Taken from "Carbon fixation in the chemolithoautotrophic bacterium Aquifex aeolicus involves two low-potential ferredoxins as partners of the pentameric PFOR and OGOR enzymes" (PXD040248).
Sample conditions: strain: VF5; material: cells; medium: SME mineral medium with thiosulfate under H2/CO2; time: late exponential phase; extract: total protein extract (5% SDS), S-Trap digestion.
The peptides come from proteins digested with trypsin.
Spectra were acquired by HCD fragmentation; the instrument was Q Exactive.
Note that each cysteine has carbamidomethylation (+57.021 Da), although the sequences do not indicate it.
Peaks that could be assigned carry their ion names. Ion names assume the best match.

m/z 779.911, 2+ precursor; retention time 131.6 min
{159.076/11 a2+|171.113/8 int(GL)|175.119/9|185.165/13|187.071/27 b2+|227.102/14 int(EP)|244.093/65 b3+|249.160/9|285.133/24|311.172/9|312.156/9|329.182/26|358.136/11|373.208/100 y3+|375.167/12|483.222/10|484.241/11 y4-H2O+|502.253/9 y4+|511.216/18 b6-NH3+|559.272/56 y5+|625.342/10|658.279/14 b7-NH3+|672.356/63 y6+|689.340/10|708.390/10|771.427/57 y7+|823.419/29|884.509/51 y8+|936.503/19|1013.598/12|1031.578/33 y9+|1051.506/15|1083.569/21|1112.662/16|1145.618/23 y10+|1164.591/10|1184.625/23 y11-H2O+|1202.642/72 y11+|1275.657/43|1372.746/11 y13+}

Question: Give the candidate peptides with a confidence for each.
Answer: GEGLGNFLVLGEPEK
Confidence: 0.99
Other contenders: none close

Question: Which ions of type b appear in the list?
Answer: b2 and b3.

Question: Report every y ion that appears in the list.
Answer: y3, y4, y5, y6, y7, y8, y9, y10, y11 and y13.

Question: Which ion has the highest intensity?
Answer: Peak at m/z 373.208, assigned y3+: the last 3 residues (PEK), charge 1+.

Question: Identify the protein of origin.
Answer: Hydrogenase large subunit (mbhL2, O67092), residues 274 to 288.